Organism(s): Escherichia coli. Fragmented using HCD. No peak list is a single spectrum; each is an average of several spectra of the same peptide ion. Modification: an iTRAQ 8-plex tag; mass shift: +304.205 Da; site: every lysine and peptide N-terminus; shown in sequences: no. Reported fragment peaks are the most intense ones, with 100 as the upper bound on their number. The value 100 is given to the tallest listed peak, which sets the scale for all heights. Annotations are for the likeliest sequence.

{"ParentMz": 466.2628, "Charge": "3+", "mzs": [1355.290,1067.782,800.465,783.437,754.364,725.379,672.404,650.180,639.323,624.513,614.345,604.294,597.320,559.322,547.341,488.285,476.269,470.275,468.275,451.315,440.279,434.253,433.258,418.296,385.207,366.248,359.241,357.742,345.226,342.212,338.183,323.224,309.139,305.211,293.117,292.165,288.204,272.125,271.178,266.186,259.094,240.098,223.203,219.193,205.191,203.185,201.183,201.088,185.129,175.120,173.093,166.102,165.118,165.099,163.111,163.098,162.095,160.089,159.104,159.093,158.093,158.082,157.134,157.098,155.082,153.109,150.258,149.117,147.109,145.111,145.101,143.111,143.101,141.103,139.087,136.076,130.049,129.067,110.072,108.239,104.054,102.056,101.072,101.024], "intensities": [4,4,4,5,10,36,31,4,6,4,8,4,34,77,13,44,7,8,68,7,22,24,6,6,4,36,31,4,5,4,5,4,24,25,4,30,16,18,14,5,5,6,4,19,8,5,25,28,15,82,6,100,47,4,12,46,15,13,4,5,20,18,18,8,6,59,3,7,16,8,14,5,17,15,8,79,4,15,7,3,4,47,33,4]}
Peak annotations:
ion	m/z
y1	175.12
y2	288.20
y3	359.24
y4	488.29
y5	559.32
y6	672.40
y7	800.47
b1	468.28
b2	597.32
b3	725.38
y1-17	158.09
y2-17	271.18
y3-17	342.21
y4-18	470.28
y7-17	783.44
a1	440.28
internal-AEA	272.13
internal-LAEA	385.21
Imm-Q	101.07
Imm-E	102.06
Imm-Y	136.08
whole tag	305.21
Call: YEQLAEAIR (0.99)
Mods: only the fixed ones
Formula: C55[13C]7H101N16[15N]O19
Theoretical neutral mass: 1395.7665 Da
Share of listed intensity explained: 46%
Source protein: DNA-binding transcriptional dual regulator OxyR (oxyR, P0ACQ4)
Protein positions: 282-290
Order not shown by the fragments: none